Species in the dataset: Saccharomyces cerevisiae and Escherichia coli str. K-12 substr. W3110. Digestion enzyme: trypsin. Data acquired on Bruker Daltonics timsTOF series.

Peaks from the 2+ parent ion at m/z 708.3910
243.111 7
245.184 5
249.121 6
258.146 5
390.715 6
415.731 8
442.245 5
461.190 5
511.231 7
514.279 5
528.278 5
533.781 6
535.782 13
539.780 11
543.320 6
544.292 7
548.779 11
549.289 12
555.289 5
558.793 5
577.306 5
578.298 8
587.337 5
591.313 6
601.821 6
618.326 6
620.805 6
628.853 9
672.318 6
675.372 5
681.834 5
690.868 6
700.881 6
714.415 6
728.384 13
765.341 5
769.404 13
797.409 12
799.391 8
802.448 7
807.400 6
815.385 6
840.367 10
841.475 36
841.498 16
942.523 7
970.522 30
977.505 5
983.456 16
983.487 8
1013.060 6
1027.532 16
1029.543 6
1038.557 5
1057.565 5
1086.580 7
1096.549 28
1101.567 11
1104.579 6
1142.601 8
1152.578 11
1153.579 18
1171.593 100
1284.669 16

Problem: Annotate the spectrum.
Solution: 245.184 y2 +IL | 728.384 b6 | 841.475 b7 +I | 970.522 b8 +E | 1027.532 b9 +G | 514.279 b9++ | 1171.593 b11 +SG | 1284.669 b12 +I | 1096.549 b10-H2O | 548.779 b10-H2O++ | 1153.579 b11-H2O | 577.306 b11-H2O++ | 942.523 a8 | 528.278 int LREE

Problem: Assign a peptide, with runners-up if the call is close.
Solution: SLLREEIEGSGIL - 99%

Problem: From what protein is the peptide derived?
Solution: DNA-directed RNA polymerase subunit beta (rpoB, P0A8V4, Escherichia coli), residues 408 to 420.

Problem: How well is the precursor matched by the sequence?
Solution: The calculated value is m/z 708.3907, and the resulting error is +0.5 ppm.